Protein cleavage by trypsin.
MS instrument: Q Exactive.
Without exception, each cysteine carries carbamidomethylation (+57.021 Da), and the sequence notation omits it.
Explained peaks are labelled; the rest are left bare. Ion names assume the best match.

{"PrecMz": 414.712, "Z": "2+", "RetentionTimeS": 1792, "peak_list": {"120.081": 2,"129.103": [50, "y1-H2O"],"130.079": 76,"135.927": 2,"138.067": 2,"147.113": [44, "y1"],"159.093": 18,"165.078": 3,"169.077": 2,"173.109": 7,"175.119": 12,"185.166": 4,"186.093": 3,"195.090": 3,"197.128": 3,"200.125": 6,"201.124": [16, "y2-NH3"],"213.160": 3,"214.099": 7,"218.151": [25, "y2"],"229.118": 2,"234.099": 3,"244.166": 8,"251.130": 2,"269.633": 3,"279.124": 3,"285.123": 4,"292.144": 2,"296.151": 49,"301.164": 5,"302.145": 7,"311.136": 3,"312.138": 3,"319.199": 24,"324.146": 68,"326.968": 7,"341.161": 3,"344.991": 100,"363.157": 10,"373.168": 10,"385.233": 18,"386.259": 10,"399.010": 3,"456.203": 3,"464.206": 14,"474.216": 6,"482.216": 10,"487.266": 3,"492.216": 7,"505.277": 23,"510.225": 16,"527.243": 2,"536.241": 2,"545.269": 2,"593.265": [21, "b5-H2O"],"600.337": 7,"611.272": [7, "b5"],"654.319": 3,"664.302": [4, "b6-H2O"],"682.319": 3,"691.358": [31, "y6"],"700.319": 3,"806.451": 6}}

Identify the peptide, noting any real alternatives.
HDMARAK
Conf.: 85%

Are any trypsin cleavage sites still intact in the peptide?
Yes: after R5 (1 in all).

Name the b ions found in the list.
b5.

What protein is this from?
Peptidase M48 domain-containing protein (BruAb1_0921, Q57DJ9), residues 270 to 276.

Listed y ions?
y1, y2 and y6.